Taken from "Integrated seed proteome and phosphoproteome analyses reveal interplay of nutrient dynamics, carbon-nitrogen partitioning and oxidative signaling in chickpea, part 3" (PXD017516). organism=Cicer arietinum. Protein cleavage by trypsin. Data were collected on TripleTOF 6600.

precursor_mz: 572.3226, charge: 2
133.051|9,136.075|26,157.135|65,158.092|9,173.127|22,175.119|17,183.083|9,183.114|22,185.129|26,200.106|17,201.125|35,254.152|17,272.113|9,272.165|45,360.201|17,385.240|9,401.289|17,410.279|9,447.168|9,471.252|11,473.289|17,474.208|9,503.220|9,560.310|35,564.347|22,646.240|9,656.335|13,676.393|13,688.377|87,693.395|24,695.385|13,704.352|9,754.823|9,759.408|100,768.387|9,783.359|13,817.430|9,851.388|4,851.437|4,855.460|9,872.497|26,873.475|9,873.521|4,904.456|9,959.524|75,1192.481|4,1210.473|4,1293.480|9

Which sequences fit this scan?
AISLAQSLANR [0.90]

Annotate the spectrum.
157.135 [a2+], 158.092 [y1-NH3+], 175.119 [y1+], 183.114 [IS-H2O internal], 185.129 [b2+], 201.125 [IS internal], 254.152 [b3-H2O+], 272.165 [b3+], 360.201 [y3+], 385.240 [b4+], 473.289 [y4+], 560.310 [y5+], 688.377 [y6+], 759.408 [y7+], 855.460 [y8-NH3+], 872.497 [y8+], 959.524 [y9+]

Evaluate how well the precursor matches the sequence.
The m/z should be 572.3277 in theory, so the error is -8.8 ppm.